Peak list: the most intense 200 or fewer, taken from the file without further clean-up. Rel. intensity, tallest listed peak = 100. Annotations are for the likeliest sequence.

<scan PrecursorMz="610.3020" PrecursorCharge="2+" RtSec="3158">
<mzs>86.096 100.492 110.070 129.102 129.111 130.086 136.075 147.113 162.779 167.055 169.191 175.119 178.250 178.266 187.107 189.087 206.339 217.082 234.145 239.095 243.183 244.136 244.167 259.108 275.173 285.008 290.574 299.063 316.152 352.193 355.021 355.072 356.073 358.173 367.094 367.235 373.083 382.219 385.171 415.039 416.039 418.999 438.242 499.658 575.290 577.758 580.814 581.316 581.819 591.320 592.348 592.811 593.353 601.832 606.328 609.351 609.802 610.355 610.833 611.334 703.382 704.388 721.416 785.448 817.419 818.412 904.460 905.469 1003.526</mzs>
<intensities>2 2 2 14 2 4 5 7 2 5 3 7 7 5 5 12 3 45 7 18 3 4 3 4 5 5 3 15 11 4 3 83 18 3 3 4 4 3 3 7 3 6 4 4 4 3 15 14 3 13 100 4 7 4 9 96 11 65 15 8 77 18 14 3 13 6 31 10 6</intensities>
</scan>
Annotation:
- 147.113: y1
- 275.173: y3
- 438.242: y4
- 606.328: y6
- 703.382: y7
- 352.193: y7^2
- 817.419: y8
- 904.460: y9
- 1003.526: y10
- 217.082: b2
- 316.152: b3
- 129.102: y1-H2O
- 130.086: y1-NH3
- 385.171: b4-H2O
- 189.087: a2
- 136.075: immonium Y
- 704.388: y7 M+1
- 905.469: y9 M+1
Ranked matches:
- SEVSNPPAYGAK (0.99)
Mods: none
Formula: C53H82N14O19
Precursor mass error: +1.1 ppm
Explained intensity: 31%
Bond coverage: 8 of 11
Order not fixed by the main ion series: S1-E2, P7-A8, G10-A11

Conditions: Protein cleavage by trypsin. The experiment used HCD for fragmentation.